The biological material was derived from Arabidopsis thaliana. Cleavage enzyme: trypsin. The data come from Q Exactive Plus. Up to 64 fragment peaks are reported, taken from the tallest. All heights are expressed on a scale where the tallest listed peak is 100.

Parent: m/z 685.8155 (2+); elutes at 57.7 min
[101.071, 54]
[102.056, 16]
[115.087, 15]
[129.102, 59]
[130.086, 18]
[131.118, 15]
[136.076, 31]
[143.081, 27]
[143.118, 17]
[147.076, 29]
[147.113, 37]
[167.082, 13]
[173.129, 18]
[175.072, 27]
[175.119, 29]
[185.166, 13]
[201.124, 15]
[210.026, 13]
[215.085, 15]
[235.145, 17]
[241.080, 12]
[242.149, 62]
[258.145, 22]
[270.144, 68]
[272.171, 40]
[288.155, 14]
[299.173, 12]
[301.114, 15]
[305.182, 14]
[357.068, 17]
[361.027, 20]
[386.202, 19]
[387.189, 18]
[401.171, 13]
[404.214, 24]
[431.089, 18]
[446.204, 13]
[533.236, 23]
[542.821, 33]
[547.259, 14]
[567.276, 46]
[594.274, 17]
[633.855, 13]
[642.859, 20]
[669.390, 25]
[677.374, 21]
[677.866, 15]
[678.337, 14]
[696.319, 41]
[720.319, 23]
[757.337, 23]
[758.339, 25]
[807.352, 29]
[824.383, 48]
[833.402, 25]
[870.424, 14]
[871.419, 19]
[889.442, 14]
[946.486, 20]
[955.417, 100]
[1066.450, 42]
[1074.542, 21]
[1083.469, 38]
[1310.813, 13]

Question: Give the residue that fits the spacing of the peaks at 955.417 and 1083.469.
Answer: Observed difference: 128.052. Matching residue: glutamine (Q). Residue mass: 128.059.

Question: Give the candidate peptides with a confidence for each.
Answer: SSIQMQEYQEK, 99%

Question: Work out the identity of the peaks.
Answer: {"101.071": "imm. Q", "102.056": "imm. E", "129.102": "y(1)-H2O", "130.086": "y(1)-NH3", "136.076": "imm. Y", "147.076": "a(2)", "147.113": "y(1)", "173.129": "int(SI-CO)", "175.072": "b(2)", "201.124": "int(SI)", "242.149": "int(IQ)", "258.145": "y(2)-H2O", "270.144": "b(3)-H2O", "288.155": "b(3)", "386.202": "y(3)-H2O", "387.189": "y(3)-NH3", "404.214": "y(3)", "533.236": "y(8)-H2O^2", "547.259": "b(5)", "567.276": "y(4)", "696.319": "y(5)", "807.352": "y(6)-NH3", "824.383": "y(6)", "955.417": "y(7)", "1066.450": "y(8)-NH3", "1083.469": "y(8)"}

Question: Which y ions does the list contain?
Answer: y1, y3, y4, y5, y6, y7 and y8.

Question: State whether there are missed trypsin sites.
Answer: None.